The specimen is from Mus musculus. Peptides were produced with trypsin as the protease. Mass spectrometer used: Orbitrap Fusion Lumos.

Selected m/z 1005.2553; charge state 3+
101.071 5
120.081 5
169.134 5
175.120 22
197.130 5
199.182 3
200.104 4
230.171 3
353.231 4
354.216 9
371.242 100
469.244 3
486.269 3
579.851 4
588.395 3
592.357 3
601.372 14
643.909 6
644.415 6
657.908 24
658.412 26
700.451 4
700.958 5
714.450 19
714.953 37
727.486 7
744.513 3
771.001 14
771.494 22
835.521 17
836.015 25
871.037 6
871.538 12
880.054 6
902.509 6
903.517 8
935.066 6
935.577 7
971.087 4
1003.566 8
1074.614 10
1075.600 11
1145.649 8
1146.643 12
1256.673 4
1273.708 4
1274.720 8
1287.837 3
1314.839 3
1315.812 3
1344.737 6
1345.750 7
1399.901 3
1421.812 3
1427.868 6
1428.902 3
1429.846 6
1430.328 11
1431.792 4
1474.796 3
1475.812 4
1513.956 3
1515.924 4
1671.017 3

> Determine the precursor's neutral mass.
A neutral mass of 3012.744 Da follows from (m/z − 1.00728) × 3.

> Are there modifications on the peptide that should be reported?
Yes, a TMTpro tag on the N-terminus.

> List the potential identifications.
(+304.21)-GLLRPSTATLLLEAQAATGFLVDPVR
Probability: 0.99

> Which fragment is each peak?
| m/z | ion |
|---|---|
| 371.242 | y3 |
| 658.412 | b10(2+) iso1 |
| 836.015 | b13(2+) iso1 |
| 657.908 | b10(2+) |
| 175.120 | y1 |
| 714.450 | b11(2+) |
| 835.521 | b13(2+) |
| 601.372 | b9(2+) |
| 771.001 | b12(2+) |
| 871.538 | b14(2+) iso1 |
| 1074.614 | y10 |
| 354.216 | y3-NH3 |
| 1145.649 | y11 |
| 1003.566 | y9 |
| 1345.750 | y13 iso1 |
| 727.486 | b4-NH3 |
| 871.037 | b14(2+) |
| 902.509 | y8 |
| 1344.737 | y13 |
| 935.066 | b15(2+) |
| 120.081 | immonium F |
| 197.130 | internal-PV |
| 169.134 | internal-PV-CO |
| 101.071 | immonium Q |
| 353.231 | y3-H2O |
| 1256.673 | y12-NH3 |
| 1273.708 | y12 |
| 200.104 | internal-AQ |
| 592.357 | b9-H2O(2+) |
| 588.395 | b3 |
| 744.513 | b4 |
| 1314.839 | b10 |
| 486.269 | y4 |
| 469.244 | y4-NH3 |

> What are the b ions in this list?
b3, b4, b9, b10, b11, b12, b13, b14 and b15.

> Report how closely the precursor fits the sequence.
By calculation the m/z is 1005.2505, which means an error of +4.8 ppm.

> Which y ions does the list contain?
y1, y3, y4, y8, y9, y10, y11, y12 and y13.

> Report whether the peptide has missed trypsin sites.
There are none.